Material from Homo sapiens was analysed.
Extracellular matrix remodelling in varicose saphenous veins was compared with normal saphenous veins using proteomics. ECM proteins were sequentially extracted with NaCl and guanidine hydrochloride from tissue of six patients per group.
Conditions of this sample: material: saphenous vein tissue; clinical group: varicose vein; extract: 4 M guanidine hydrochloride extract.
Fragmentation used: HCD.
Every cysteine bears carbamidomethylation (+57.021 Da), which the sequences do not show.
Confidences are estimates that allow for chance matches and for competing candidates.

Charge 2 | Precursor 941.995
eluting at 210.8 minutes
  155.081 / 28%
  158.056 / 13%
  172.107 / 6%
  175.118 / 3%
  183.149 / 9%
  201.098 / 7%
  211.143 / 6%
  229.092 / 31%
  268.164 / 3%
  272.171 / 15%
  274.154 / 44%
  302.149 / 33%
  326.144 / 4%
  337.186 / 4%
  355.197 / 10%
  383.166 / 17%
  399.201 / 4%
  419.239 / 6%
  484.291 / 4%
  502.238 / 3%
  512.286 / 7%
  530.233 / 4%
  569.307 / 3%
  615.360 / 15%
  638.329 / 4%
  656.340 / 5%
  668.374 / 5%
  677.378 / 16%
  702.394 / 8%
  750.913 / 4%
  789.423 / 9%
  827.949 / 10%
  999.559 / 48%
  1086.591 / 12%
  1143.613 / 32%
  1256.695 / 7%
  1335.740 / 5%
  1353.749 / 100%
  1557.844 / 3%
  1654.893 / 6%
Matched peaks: 1353.749 [y13] | 999.559 [y9] | 302.149 [internal PGF] | 1143.613 [y11] | 229.092 [b3] | 155.081 [internal PG] | 383.166 [b5] | 677.378 [y13++] | 272.171 [y2] | 615.360 [y5] | 158.056 [b2] | 1086.591 [y10] | 355.197 [internal PLGS] | 827.949 [y16++] | 183.149 [internal PL-CO] | 789.423 [y7] | 702.394 [y6] | 201.098 [a3] | 1256.695 [y12] | 512.286 [internal PGFPL] | 211.143 [internal PL] | 1654.893 [y16] | 419.239 [y3] | 1335.740 [y13-H2O] | 668.374 [y13-H2O++] | 326.144 [b4] | 399.201 [internal PGFP] | 530.233 [b6] | 750.913 [y14++] | 268.164 [internal PLG] | 175.118 [y1] | 569.307 [internal PGFPLG] | 1557.844 [y15] | 502.238 [a6]
Interpretation: [Carbamyl]-GGAPGFPLGSPLSSPVFPR
Match confidence: confident
PTMs: carbamylation on the N-terminus; Calculated mass: 1881.9737 Da; Observed mass: 1881.975 Da; Residues the ladder does not order: G1-G2, P11-L12, P15-V16